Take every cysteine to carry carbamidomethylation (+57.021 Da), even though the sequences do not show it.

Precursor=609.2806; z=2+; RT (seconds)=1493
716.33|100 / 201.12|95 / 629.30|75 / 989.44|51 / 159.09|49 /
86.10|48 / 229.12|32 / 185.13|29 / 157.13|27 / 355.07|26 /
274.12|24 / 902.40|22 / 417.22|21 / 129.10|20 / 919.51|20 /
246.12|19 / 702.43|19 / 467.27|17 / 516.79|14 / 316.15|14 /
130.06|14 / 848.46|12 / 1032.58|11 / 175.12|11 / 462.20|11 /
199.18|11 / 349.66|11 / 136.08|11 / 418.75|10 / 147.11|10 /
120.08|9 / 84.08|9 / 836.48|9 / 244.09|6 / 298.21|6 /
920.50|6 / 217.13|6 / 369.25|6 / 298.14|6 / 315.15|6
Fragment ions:
175.12 → y1
417.22 → y3
629.30 → y5
315.15 → y5(2+)
716.33 → y6
989.44 → y8
229.12 → b2
316.15 → b3
349.66 → y6-H2O(2+)
298.14 → b3-H2O
201.12 → a2
246.12 → int. SW-CO
274.12 → int. SW
86.10 → immonium L/I
159.09 → immonium W
Call: DISWSPDNQR
Confidence: 99%
Mods: none; Monoisotopic mass: 1216.5473 Da; Bond coverage: 6 of 9; Protein's organism: Nezara viridula; Precursor neutral mass: 1216.547 Da; Stretches of unproven order: D1-I2, P6-D7, N8-Q9

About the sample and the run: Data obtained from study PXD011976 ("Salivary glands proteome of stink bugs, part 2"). Sampled organism(s): Nezara viridula. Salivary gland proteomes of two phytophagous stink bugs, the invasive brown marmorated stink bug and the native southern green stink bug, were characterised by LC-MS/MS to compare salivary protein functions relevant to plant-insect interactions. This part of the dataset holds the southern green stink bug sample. Conditions of this sample: material: salivary glands; sex and stage: mature female; extract: soluble protein extract, trypsin digest. For digestion, trypsin was used. Mass spectrometer: Q Exactive Plus.